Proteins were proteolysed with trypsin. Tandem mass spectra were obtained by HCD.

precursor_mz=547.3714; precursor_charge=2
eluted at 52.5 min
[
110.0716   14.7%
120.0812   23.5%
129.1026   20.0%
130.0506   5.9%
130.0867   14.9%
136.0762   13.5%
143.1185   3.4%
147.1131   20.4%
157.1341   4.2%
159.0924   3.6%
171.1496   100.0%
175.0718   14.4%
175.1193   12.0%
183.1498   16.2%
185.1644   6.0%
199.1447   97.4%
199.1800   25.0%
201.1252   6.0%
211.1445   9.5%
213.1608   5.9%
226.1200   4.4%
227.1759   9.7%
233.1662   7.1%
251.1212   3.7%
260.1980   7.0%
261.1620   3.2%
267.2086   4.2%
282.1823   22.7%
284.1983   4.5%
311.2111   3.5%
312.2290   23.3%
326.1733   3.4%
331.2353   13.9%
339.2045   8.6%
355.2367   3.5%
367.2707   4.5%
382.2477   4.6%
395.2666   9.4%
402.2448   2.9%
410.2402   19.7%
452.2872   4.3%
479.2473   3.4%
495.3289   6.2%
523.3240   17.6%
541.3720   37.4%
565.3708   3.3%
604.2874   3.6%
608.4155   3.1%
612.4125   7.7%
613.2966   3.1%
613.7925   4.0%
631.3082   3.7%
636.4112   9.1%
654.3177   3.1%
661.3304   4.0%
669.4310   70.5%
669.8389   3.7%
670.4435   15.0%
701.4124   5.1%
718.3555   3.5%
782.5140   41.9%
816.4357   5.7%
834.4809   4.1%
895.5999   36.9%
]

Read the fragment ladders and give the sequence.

Neutral precursor mass: 1092.728 Da, from m/z 547.3714 at charge 2+.

y ladder as read from the C-terminus, with water plus a proton (19.018) as the base:
y1 147.1131: +128.0953 = K
y2 260.1980: +113.0849 = L/I
y3 331.2353: +71.0373 = A
y5 541.3720: +210.1367 = maybe L/I + P; order not shown
y6 612.4125: +71.0405 = A
y7 669.4310: +57.0185 = G
y8 782.5140: +113.0830 = L/I
y9 895.5999: +113.0859 = L/I
Beyond the last y ion, up to the whole peptide (MH+): 198.14 = maybe V + V

b ions in order from the N-terminus, measured from a proton (1.007):
b2 199.1447: +198.1374 = maybe V + V
b3 312.2290: +113.0843 = L/I

Partial sequence: {198.1374}LLGA{210.1367}ALK. L is written for L/I.

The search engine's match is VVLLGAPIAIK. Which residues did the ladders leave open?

- VV: calculated 198.137, observed 198.1374
- PI: calculated 210.137, observed 210.1367
Peptide mass: 1092.727 Da (calculated).

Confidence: 99%
Labelled peaks: [(147.11, "y1 +K"), (260.20, "y2 +I"), (331.24, "y3 +A"), (541.37, "y5 +PI"), (612.41, "y6 +A"), (669.43, "y7 +G"), (782.51, "y8 +L"), (895.60, "y9 +L"), (199.14, "b2 +VV"), (312.23, "b3 +L"), (129.10, "y1-H2O"), (130.09, "y1-NH3"), (171.15, "a2"), (183.15, "internal PI-CO"), (185.16, "internal VL-CO"), (199.18, "internal LL-CO"), (211.14, "internal PI"), (213.16, "internal VL"), (226.12, "internal GAP"), (227.18, "internal LL"), (282.18, "internal API"), (284.20, "internal LLG"), (339.20, "internal LGAP"), (355.24, "internal LLGA"), (395.27, "internal PIAI")]